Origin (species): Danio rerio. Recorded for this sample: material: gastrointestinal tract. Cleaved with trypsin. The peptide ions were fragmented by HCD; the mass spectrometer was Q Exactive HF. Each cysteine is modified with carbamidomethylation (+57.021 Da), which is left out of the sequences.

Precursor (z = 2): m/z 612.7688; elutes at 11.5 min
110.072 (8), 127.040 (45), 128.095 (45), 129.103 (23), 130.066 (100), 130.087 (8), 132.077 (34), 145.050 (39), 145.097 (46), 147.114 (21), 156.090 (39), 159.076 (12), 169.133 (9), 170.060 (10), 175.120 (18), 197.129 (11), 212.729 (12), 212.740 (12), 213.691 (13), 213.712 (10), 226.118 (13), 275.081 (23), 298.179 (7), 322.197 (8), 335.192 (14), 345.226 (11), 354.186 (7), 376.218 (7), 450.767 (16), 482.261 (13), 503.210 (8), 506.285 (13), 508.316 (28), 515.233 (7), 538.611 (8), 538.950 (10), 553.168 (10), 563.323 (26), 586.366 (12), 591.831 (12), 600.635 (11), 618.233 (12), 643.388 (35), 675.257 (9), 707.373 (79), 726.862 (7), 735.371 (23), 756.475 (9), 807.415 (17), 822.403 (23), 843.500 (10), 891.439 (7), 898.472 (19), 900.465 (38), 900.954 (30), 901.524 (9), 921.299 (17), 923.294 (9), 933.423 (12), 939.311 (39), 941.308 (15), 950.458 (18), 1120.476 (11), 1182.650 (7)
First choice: NCQDPQFSTK (very high, 99%)
Modified residues: only the fixed ones
Calculated mass: 1223.5241 Da
Precursor mass error: -0.8 ppm
Backbone bonds with an ion: 6 of 9
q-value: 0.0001
Protein's organism: Danio rerio
Identified fragments:
- y1-H2O, 129.103
- y1-NH3, 130.087
- y1, 147.114
- b2, 275.081
- y3, 335.192
- y6²⁺, 354.186
- y4, 482.261
- y6, 707.373
- y7, 822.403
- y8-NH3, 933.423
- y8, 950.458